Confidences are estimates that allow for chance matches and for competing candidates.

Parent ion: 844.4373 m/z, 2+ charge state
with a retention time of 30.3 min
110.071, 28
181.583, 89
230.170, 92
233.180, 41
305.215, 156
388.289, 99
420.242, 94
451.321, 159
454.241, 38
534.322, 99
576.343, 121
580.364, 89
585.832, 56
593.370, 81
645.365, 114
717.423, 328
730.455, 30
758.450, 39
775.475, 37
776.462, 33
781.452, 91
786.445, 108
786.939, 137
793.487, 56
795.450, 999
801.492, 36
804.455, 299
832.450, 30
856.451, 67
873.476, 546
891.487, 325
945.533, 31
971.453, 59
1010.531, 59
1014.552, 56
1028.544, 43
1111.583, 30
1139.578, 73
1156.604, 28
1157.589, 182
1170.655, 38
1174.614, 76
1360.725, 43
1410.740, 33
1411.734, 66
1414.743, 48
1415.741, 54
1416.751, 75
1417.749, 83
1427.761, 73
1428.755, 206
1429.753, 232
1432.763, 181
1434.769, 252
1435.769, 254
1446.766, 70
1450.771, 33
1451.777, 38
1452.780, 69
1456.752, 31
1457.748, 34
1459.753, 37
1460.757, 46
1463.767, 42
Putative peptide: (+304.21)-DRS(+79.97)LDHEK(+304.21) [99%]
PTMs: a TMTpro tag on the N-terminus, phosphorylation on S3 and a TMTpro tag on K8; Calculated mass: 1686.8587 Da; Precursor error: +0.8 ppm; Bonds covered: 7 of 7; Protein match: peptidylprolyl isomerase (PF3D7_0812500, Q8IAW1); Measured neutral mass: 1686.860 Da
Peak assignments: y1 (451.321), y2 (580.364), y3 (717.423), y4 (832.450), y5 (945.533), b1 (420.242), b2 (576.343), b5 (971.453), y6-H3PO4 (1014.552), y7-H3PO4 (1170.655), y7-H3PO4^2+ (585.832), b3-H3PO4 (645.365), b4-H3PO4 (758.450), b5-H3PO4 (873.476), b6-H3PO4 (1010.531), b7-H3PO4 (1139.578), prec-H3PO4^2+ (795.450), H immonium (110.071), tag ion (305.215)

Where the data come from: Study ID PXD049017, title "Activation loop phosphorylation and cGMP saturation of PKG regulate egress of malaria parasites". Taxonomy: Plasmodium falciparum 3D7. Experimental condition: strain: 3D7; material: schizonts; treatment: compound 2 for 2 h then washout for 15 min; extract: phosphopeptides (SMOAC TiO2 and Fe-NTA), high pH reversed-phase fraction; tmt mix: PKG-GFP control, pkg T695A and pkg T695E lines (rapamycin treated), 3 biological x 2 technical replicates; fraction: 4. The protease used was trypsin. How were the spectra acquired? On Orbitrap Eclipse, using HCD.